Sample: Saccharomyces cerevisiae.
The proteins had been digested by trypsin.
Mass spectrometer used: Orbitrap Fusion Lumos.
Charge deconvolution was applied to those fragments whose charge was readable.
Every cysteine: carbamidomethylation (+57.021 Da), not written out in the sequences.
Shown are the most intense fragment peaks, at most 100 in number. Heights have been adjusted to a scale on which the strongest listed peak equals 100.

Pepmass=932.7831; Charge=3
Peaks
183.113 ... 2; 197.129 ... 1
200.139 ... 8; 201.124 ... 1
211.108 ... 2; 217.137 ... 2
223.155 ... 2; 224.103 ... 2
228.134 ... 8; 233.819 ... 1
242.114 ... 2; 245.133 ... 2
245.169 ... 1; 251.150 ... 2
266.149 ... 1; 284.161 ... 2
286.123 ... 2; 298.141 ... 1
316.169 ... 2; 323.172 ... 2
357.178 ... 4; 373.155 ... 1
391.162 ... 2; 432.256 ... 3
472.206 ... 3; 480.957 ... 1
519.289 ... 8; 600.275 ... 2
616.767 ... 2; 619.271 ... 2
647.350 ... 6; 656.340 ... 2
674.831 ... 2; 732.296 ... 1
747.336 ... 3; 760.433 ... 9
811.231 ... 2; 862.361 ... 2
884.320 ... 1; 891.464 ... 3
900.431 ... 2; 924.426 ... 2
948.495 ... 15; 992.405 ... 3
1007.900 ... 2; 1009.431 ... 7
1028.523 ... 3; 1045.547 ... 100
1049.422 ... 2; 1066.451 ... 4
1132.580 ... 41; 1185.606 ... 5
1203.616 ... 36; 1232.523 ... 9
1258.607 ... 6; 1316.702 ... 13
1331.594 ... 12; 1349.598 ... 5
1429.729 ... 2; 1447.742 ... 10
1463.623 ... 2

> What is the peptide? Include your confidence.
NLEDFQDFGPSVMLASPGMLQSGLSR, 0.99

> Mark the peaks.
{"int(LS-H2O)": 183.11, "a2": 200.14, "int(LS)": 201.12, "b2-NH3": 211.11, "int(ML-CO)": 217.14, "int(GPS-H2O)": 224.10, "b2": 228.13, "int(GPS)": 242.11, "int(ML)": 245.13, "int(PSV-H2O)": 266.15, "int(PSV)": 284.16, "int(PGM)": 286.12, "int(MLA)": 316.17, "b3": 357.18, "int(SPGM)": 373.16, "int(DFQ)": 391.16, "y4": 432.26, "b4": 472.21, "y5": 519.29, "b5": 619.27, "y6": 647.35, "b6": 747.34, "y7": 760.43, "b7": 862.36, "y8": 891.46, "y9": 948.50, "b8-NH3": 992.41, "b8": 1009.43, "y10-NH3": 1028.52, "y10": 1045.55, "b9-NH3": 1049.42, "b9": 1066.45, "y11": 1132.58, "y12-H2O": 1185.61, "y12": 1203.62, "b11-H2O": 1232.52, "y13": 1316.70, "b12-H2O": 1331.59, "b12": 1349.60, "y14-H2O": 1429.73, "y14": 1447.74, "b13-NH3": 1463.62}

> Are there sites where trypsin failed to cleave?
No.